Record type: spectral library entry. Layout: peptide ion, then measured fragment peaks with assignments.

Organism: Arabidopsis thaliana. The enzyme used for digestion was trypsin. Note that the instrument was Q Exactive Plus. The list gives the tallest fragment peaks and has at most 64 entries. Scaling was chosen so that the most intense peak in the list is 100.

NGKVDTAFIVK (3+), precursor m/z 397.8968
```text
193.097 [100]
120.081 [91] = imm(F)
86.097 [83] = imm(L/I)
575.340 [62]
129.102 [59] = y_1-H2O
136.076 [58]
147.113 [46] = y_1
84.081 [43] = imm(K-NH3)
246.181 [36] = y_2
462.256 [32]
506.334 [31] = y_4
234.145 [23]
261.159 [21]
221.092 [20]
130.086 [20] = y_1-NH3
359.265 [19] = y_3
347.229 [18]
87.056 [16] = a_1
84.045 [13]
233.165 [11]
283.140 [10] = b_3-NH3
251.150 [10]
191.118 [9] = b_4-H2O²⁺
266.114 [9]
110.072 [8]
88.040 [8] = imm(D)
229.118 [7]
238.118 [7]
577.369 [7] = y_5
253.671 [6] = y_4²⁺
216.135 [6]
102.055 [6]
143.118 [6]
219.113 [6]
186.124 [6]
159.076 [6]
489.265 [5]
185.165 [5]
892.519 [5] = y_8
360.225 [5] = internal FIV
793.441 [5] = y_7
615.312 [5] = b_6
471.257 [5]
175.119 [5]
201.124 [5]
249.159 [5]
173.128 [4]
226.119 [4]
130.065 [4]
199.181 [4]
228.171 [4] = y_2-H2O
429.229 [4]
567.313 [4]
101.072 [4]
446.252 [4]
316.151 [4] = internal VDT
540.258 [4]
597.298 [4] = b_6-H2O
213.160 [3]
678.413 [3] = y_6
266.088 [3]
321.656 [3]
224.103 [3]
101.108 [3] = imm(K)
```
Confidence: almost certain

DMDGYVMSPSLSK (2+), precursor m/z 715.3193
```text
219.079 [100] = a_2
848.454 [93] = y_8
531.314 [81] = y_5
749.382 [79] = y_7
136.075 [58] = imm(Y)
171.076 [58]
618.345 [53] = y_6
960.476 [45]
247.074 [38] = b_2
110.071 [35]
129.102 [35] = y_1-H2O
175.119 [33]
357.175 [31]
1183.570 [30] = y_11
147.113 [30] = y_1
889.431 [27]
560.273 [27]
638.338 [25]
336.118 [24] = internal DGY
790.366 [24]
362.101 [24] = b_3
1011.501 [23]
947.423 [21]
419.122 [21] = b_4
554.190 [20] = a_5
1068.523 [20]
201.123 [17] = internal SL
120.081 [17]
480.142 [17]
582.185 [16] = b_5
171.112 [15]
130.065 [15]
159.091 [14]
148.097 [13]
130.086 [13] = y_1-NH3
365.115 [13]
604.311 [13]
451.141 [13]
659.341 [12]
101.071 [12]
719.329 [12]
374.137 [12]
385.205 [12] = internal SPSL
1130.578 [11]
234.144 [11] = y_2
242.148 [11]
536.184 [11]
657.439 [11]
173.128 [11] = internal SL-CO
187.071 [10]
246.154 [10]
197.129 [10]
470.257 [10]
347.228 [10] = y_3
698.323 [10]
104.053 [10] = imm(M)
442.265 [10]
317.190 [9]
229.063 [9] = b_2-H2O
284.161 [9]
227.176 [8]
1398.345 [8]
183.113 [8] = internal SL-H2O
225.097 [8]
```
Confidence: almost certain